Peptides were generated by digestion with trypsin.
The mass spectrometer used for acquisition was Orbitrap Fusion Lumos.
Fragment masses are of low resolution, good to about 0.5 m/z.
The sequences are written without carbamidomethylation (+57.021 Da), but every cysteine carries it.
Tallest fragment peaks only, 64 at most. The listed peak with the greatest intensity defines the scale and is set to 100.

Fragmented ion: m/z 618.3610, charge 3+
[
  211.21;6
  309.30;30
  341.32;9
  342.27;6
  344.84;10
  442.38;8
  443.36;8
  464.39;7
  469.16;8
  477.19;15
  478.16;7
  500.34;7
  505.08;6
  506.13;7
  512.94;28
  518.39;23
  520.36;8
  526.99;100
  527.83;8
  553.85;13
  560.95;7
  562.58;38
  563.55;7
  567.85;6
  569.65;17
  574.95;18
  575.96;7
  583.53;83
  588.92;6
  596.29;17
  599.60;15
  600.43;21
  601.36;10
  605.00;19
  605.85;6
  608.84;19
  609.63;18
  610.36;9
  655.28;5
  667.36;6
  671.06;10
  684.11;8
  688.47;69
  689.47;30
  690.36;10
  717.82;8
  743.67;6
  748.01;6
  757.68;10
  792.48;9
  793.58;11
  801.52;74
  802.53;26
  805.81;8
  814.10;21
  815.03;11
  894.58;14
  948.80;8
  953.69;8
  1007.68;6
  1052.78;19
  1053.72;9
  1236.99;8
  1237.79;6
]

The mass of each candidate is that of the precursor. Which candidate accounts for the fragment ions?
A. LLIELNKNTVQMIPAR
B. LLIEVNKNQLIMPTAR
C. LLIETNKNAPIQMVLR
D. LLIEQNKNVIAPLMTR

Candidate D: LLIEQNKNVIAPLMTR.

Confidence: 99%
Fragment assignments:
- y_4, 520.36
- y_5++ +P, 309.30
- y_6 +A, 688.47
- y_6++, 344.84
- y_7 +I, 801.52
- y_13++, 757.68
- y_14++ +I, 814.10
- b_8, 953.69
- b_8++, 477.19
- b_9 +V, 1052.78
- b_9++, 526.99
- b_10++ +I, 583.53
- b_11 +A, 1236.99
- b_12++ +P, 667.36
- y_5-NH3, 600.43
- y_12-H2O++, 684.11
- y_5-NH3 iso1, 601.36
- y_6 iso1, 689.47
- y_7 iso1, 802.53
- b_9 iso1, 1053.72
- b_11 iso1, 1237.79